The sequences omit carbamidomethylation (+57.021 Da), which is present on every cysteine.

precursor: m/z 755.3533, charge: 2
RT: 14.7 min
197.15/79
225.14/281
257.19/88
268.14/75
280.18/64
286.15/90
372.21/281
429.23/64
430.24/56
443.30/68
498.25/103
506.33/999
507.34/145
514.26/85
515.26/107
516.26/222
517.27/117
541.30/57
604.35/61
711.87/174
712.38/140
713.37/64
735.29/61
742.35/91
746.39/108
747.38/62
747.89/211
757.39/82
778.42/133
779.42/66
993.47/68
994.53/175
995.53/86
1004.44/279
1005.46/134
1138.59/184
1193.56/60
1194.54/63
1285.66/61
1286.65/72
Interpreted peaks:
197.15 → a2
225.14 → b2
372.21 → b3
429.23 → b4
498.25 → b5-H2O
506.33 → y4
507.34 → y4 13C
516.26 → b5
541.30 → y9^2
604.35 → y5-NH3
711.87 → y12^2
742.35 → b7
746.39 → precursor-H2O^2
994.53 → y8
995.53 → y8 13C
1004.44 → b9
1005.46 → b9 13C
1138.59 → y10
1285.66 → y11
Assignment: SHFGSPEFDPYVK
Conf.: high, 99%
Other candidates: nothing close
Calculated monoisotopic mass: 1508.6936 Da
Precursor error: -1.0 ppm
Protein's organism: Saccharomyces cerevisiae
Order not shown by the fragments: P6-E7, F8-D9, P10-K13

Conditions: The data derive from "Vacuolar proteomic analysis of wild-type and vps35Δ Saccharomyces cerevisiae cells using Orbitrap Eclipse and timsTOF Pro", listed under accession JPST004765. The sample originates from Saccharomyces cerevisiae. Conditions of this sample: strain: BY4741; material: isolated vacuoles; genotype: vps35 deletion; time: stationary phase. Enzyme: trypsin. Fragment masses are of low resolution, good to about 0.5 m/z.